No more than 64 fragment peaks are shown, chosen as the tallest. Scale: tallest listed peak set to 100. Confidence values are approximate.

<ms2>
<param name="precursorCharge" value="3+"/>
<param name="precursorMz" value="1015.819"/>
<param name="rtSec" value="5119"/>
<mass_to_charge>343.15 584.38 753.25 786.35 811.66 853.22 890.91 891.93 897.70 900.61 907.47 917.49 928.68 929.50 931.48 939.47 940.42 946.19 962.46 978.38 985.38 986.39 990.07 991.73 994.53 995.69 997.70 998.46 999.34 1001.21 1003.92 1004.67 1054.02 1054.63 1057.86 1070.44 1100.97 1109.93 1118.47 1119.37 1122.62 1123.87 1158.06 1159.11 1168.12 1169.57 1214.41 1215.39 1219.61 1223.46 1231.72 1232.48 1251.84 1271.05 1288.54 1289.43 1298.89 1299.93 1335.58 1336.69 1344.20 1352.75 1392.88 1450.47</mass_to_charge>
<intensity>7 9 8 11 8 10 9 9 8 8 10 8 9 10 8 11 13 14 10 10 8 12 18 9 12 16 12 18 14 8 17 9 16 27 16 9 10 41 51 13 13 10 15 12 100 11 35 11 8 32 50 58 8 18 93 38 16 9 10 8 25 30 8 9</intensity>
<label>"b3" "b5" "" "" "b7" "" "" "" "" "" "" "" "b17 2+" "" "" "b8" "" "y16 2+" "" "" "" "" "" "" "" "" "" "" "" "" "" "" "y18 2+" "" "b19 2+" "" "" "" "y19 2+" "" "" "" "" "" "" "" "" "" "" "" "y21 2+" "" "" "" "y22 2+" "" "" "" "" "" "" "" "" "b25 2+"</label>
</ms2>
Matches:
1. NDLQLQVQSEADSLAD[+57.0215]AEERC[+57.0215]DQLIK | 0.10
2. NDLQLQVQSEADSLADAE[+57.0215]ERC[+57.0215]DQLIK | 0.10
3. NDLQLQVQSEADSLADAEE[+57.0215]RC[+57.0215]DQLIK | 0.05
4. NDLQLQVQSEADSLADAEERC[+57.0215]D[+57.0215]QLIK | 0.05
The site of the modification is ambiguous.
Measured neutral mass: 3044.435 Da

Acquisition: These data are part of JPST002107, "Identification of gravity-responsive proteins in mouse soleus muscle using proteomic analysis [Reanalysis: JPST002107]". The sample was obtained from Mus musculus. Sample details: strain: C57BL/6J; material: soleus muscle; treatment: hindlimb unloading. Digestion of the proteins employed trypsin. Acquisition instrument: LTQ Orbitrap Elite. MS2 resolution: low (0.5 m/z tolerance).